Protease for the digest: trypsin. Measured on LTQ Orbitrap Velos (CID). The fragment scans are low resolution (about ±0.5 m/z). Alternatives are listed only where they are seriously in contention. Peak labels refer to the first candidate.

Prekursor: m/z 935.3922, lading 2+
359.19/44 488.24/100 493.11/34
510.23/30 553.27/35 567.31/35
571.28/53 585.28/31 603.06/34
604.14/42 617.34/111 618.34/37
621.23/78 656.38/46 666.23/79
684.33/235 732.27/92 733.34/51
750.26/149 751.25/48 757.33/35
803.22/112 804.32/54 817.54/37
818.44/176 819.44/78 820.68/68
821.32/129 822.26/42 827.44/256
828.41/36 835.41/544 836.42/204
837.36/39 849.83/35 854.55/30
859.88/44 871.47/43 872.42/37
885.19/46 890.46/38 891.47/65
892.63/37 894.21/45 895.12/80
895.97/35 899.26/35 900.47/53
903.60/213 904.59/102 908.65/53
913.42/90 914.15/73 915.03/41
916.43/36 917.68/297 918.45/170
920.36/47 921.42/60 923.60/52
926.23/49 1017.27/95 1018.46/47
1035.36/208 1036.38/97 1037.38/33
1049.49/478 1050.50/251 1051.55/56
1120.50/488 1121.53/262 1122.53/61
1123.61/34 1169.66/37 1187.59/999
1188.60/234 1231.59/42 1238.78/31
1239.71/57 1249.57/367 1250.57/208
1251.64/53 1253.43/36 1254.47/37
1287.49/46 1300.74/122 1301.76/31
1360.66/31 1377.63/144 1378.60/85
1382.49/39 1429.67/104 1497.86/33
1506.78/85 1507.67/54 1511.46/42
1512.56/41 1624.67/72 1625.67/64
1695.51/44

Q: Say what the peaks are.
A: y3+ +IAR = 359.19, y4+ +E = 488.24, y5+ +E = 617.34, y6+ +W[+31.9898] = 835.41, y8+ +DV = 1049.49, y9+ +A = 1120.50, y10+ +E = 1249.57, y11+ +Q = 1377.63, y12+ +E = 1506.78, y13++ +M[+15.9949] = 827.44, b4+ = 493.11, b5+ +Q = 621.23, b6+ +E = 750.26, b7+ +A = 821.32, b9+ +DV = 1035.36, b10+ +W[+31.9898] = 1253.43, b11+ +E = 1382.49, b12+ +E = 1511.46, b13+ +I = 1624.67, y7-H2O+ = 916.43, y10-H2O+ = 1231.59, y11-NH3+ = 1360.66, b5-NH3+ = 604.14, b6-H2O+ = 732.27, b7-H2O+ = 803.22, y6-NH3+ or y13-H2O++ = 818.44, y5+ iso1 = 618.34, b6+ iso1 = 751.25, b7+ iso1 = 822.26, y6+ iso1 = 836.42, b9+ iso1 = 1036.38, y8+ iso1 = 1050.50, y9+ iso1 = 1121.53, y10+ iso1 = 1250.57, y11+ iso1 = 1378.60, y12+ iso1 = 1507.67, b12+ iso1 = 1512.56, b13+ iso1 = 1625.67

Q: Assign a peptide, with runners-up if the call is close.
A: TDM[+15.9949]EQEADVW[+31.9898]EEIAR, highly likely, 90%

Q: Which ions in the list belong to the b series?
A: b4, b5, b6, b7, b9, b10, b11, b12 and b13.

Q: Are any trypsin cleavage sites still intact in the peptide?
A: Count: 0.